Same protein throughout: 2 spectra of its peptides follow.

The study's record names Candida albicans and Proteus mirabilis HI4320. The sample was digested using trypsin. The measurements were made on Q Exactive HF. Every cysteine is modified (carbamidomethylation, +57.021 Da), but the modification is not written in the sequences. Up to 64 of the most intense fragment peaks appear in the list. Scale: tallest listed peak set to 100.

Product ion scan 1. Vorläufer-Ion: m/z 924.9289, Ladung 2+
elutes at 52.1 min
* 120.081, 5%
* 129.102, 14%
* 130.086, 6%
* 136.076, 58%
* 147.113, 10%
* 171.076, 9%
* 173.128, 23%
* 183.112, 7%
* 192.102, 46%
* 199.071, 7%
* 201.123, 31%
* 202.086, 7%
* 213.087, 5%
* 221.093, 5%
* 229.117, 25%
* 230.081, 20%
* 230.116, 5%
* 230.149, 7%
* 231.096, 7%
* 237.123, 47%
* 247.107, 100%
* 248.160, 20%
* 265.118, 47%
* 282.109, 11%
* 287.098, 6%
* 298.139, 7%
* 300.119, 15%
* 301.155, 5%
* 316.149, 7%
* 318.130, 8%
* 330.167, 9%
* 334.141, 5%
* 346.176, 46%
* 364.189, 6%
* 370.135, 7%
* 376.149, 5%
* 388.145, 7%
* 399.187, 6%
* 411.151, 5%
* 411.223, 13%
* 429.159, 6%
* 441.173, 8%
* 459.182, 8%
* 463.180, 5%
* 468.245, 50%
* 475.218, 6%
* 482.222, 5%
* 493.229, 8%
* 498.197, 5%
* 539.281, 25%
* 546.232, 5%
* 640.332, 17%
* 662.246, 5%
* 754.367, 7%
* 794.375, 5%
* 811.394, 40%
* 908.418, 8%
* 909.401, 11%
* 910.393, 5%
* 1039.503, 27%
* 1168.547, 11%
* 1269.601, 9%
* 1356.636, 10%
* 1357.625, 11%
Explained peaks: y1 +K (147.11), y2 +T (248.16), y3 +Y (411.22), y4 +G (468.25), y5 +A (539.28), y6 +T (640.33), y7 +N (754.37), y8 +G (811.39), y10 +IN[+0.9840] (1039.50), y11 +E (1168.55), y12 +T (1269.60), y13 +S (1356.64), b2 +YT (265.12), b3 +V (364.19), b4 +E (493.23), y1-H2O (129.10), y1-NH3 (130.09), y2-H2O (230.15), y8-NH3 (794.38), y9-H2O (908.42), y9-NH3 (909.40), b2-H2O (247.11), b3-H2O (346.18), b4-H2O (475.22), a2 (237.12), internal TV-CO (173.13), internal TV-H2O (183.11), internal TV (201.12), internal TE-H2O (213.09), internal GY (221.09), internal VE (229.12), internal TAG (230.12), internal TE (231.10), internal N[+0.9840]GN (287.10), internal VES-H2O (298.14), internal EST-H2O (300.12), internal VES (316.15), internal EST (318.13), internal TVE (330.17), internal N[+0.9840]GNT (388.15), imm. Y (136.08)
Proposed peptides:
* YTVESTEIN[+0.9840]GNTAGYTK 0.98

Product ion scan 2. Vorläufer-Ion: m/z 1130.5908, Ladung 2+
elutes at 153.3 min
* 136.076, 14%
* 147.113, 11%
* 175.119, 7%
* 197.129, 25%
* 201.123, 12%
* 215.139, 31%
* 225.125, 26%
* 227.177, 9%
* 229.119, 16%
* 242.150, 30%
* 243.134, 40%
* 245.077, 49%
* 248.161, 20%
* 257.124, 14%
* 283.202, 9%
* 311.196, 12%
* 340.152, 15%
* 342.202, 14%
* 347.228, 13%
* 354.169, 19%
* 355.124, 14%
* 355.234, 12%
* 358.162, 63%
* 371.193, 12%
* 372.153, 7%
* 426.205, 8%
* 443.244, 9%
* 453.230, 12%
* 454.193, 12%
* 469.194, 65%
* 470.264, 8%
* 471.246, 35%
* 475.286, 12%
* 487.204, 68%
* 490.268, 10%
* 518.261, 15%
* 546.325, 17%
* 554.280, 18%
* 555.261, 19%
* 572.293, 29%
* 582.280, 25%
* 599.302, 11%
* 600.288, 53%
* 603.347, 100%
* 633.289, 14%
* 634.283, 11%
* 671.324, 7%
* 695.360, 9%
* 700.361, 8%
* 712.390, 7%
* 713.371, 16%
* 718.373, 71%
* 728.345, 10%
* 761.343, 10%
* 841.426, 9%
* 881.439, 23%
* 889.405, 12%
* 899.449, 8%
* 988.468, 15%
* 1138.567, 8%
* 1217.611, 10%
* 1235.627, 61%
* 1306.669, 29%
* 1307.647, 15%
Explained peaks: y1 +K (147.11), y2 +T (248.16), y3 +V (347.23), y4 +Q (475.29), y5 +A (546.33), y6 +G (603.35), y7 +N[+0.9840] (718.37), y8 +Y (881.44), y11 +GSL (1138.57), y12 +P (1235.63), y13 +A (1306.67), b2 +EI (243.13), b4 +ED (487.20), b5 +L (600.29), b6 +I (713.37), b7 +Q (841.43), y7-H2O (700.36), y12-H2O (1217.61), b2-H2O (225.13), b3-H2O (354.17), b4-H2O (469.19), b5-H2O (582.28), b6-H2O (695.36), a2 (215.14), a5 (572.29), internal SL (201.12), internal LI (227.18), internal DL (229.12), internal IQ (242.15), internal ED (245.08), internal GAQ (257.12), internal IED-H2O (340.15), internal DLI (342.20), internal LIQ (355.23), internal IED (358.16), internal N[+0.9840]GAQ (372.15), internal DLIQ (470.26), internal IEDL (471.25), internal PGSLY (518.26), internal PGSLYN[+0.9840] (633.29), imm. Y (136.08)
Proposed peptides:
* EIEDLIQIAPGSLYN[+0.9840]GAQVTK 0.98

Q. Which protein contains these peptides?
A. Outer membrane protein assembly factor BamA (yaeT, B4F262, Proteus mirabilis).

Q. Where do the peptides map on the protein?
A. YTVESTEINGNTAGYTK (266-282), EIEDLIQIAPGSLYNGAQVTK (283-303).

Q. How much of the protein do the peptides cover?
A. covered=38; length=802 residues; coverage=5%